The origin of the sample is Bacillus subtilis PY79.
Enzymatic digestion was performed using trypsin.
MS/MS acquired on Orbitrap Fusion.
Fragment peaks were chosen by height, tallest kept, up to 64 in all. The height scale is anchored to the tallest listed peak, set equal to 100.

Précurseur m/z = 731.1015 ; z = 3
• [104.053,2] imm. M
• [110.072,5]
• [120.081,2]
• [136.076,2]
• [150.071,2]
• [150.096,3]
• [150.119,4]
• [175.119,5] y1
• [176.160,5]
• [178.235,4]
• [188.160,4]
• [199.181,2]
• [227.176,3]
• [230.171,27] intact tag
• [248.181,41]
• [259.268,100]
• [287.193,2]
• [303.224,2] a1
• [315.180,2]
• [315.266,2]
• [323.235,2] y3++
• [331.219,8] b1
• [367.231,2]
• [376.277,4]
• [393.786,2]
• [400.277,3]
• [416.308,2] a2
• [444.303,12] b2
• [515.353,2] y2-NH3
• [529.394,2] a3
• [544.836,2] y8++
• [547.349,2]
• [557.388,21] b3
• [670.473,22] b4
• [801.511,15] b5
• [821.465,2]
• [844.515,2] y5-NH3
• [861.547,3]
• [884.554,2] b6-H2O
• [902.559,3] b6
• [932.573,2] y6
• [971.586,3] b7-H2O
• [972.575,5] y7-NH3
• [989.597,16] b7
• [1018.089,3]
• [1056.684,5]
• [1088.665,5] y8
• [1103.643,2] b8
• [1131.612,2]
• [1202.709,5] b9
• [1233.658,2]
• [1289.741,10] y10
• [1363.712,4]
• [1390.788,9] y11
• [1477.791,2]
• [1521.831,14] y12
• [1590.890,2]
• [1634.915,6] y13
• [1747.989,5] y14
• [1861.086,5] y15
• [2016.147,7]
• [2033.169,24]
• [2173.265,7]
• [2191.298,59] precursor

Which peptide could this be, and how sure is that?
[TMT6plex]-TILIMTSNVGASELK[TMT6plex]R, probability 99%